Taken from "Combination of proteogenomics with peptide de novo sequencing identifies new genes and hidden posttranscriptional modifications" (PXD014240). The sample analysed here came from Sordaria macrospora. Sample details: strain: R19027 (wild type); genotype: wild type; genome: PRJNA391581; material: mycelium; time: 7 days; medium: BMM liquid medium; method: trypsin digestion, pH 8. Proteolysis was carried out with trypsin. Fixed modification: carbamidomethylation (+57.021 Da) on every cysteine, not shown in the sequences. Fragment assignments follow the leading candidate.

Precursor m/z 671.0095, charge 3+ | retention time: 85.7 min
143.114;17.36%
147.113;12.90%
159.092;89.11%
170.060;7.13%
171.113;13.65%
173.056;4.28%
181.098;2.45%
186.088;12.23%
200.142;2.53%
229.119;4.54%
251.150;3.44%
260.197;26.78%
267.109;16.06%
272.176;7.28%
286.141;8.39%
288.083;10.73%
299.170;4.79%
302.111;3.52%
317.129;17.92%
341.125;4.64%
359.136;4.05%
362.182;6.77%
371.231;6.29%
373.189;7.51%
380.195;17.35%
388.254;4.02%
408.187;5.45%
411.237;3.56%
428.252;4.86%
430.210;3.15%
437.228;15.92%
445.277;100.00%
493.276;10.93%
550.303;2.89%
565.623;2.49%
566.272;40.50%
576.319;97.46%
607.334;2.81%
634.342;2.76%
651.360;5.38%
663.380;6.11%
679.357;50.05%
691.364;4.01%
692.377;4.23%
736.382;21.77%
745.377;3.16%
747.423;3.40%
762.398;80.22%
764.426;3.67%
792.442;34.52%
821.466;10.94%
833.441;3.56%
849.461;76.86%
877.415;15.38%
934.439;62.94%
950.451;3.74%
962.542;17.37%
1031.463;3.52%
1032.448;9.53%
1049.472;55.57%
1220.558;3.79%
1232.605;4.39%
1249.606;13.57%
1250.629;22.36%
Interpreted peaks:
ion	m/z
y(1)+	147.113
immonium W	159.092
int LG	171.113
int DG	173.056
int GQ	186.088
int LD	229.119
int IH	251.150
y(2)+	260.197
int HE	267.109
a(2)+	272.176
int GLD	286.141
int DGD	288.083
int GQL	299.170
int DW	302.111
int MGQ	317.129
int GDW	359.136
int IHE-H2O	362.182
y(3)-NH3+	371.231
y(6)-NH3++	373.189
int IHE	380.195
y(3)+	388.254
y(4)-NH3+	428.252
y(7)-H2O++	430.210
b(3)+	437.228
y(4)+	445.277
int IHEL	493.276
b(4)+	566.272
y(5)+	576.319
a(5)+	651.360
b(5)+	679.357
y(6)-NH3+	745.377
y(6)+	762.398
b(6)+	792.442
a(7)+	821.466
b(7)+	849.461
y(7)+	877.415
y(8)+	934.439
b(8)+	962.542
y(9)-H2O+	1031.463
y(9)-NH3+	1032.448
y(9)+	1049.472
b(11)+	1249.606
Match: WIHELLGLDGDWMGQLK
Match confidence: secure, 99%
Close rivals: none in contention
Mods: none
Monoisotopic mass: 2010.0033 Da
Intensity explained: 88%
Source protein: Uncharacterized protein (SMACR_07629, A0A8S8ZY39)
Stretches of unproven order: W1-H3